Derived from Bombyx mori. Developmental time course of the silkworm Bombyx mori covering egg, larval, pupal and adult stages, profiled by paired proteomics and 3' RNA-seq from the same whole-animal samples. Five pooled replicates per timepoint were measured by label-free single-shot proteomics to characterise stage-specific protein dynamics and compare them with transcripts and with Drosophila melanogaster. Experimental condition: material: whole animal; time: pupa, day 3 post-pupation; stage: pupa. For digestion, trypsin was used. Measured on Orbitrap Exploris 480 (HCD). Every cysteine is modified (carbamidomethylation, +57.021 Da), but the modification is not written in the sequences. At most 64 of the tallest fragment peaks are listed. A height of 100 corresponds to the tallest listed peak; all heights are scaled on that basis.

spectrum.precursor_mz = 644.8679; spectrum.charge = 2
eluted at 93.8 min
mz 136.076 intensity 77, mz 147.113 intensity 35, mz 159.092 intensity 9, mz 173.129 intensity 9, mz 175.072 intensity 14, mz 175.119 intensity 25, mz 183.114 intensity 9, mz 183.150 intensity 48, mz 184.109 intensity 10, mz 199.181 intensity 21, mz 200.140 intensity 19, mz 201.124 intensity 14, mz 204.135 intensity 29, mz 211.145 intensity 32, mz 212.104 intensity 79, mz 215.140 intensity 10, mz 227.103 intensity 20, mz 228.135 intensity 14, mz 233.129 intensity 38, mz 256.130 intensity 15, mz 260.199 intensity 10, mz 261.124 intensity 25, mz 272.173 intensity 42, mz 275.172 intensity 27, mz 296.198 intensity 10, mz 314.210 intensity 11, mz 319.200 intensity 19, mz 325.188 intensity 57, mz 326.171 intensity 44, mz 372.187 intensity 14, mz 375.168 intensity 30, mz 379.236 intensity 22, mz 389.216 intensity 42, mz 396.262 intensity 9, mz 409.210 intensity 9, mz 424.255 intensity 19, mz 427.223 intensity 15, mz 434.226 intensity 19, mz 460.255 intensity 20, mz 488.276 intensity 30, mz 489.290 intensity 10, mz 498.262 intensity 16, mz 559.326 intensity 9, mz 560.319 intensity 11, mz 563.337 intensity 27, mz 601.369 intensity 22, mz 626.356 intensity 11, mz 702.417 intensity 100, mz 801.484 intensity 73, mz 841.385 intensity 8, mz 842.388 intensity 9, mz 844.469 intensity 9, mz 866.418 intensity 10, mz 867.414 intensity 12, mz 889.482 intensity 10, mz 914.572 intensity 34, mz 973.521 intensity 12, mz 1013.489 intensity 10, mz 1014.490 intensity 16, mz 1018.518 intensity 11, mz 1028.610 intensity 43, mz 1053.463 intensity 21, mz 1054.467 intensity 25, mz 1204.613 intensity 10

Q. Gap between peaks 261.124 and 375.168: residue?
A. The peaks are 114.044 apart, matching asparagine (N) with residue mass 114.043.

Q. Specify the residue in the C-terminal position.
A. That is lysine (K).

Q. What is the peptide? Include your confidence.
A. YPNLVTLVNAGK
Estimated confidence: 0.99

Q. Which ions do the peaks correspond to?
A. 136.076 is imm(Y); 147.113 is y1; 173.129 is internal VT-CO; 183.114 is internal VT-H2O; 184.109 is internal PN-CO; 200.140 is internal NL-CO; 201.124 is internal VT; 204.135 is y2; 212.104 is internal PN; 215.140 is internal TL; 228.135 is internal NL; 233.129 is a2; 261.124 is b2; 275.172 is y3; 296.198 is internal LVT-H2O; 314.210 is internal LVT; 325.188 is internal PNL; 372.187 is y4-NH3; 375.168 is b3; 389.216 is y4; 424.255 is internal PNLV; 563.337 is y11++; 601.369 is y6; 702.417 is y7; 801.484 is y8; 914.572 is y9; 1028.610 is y10

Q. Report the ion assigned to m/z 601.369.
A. m/z 601.369 corresponds to y6, i.e. the last 6 residues (LVNAGK), charge 1+.

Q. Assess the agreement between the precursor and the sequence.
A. Theoretical m/z 644.8666; mass error +2.0 ppm.

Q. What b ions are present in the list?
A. b2 and b3.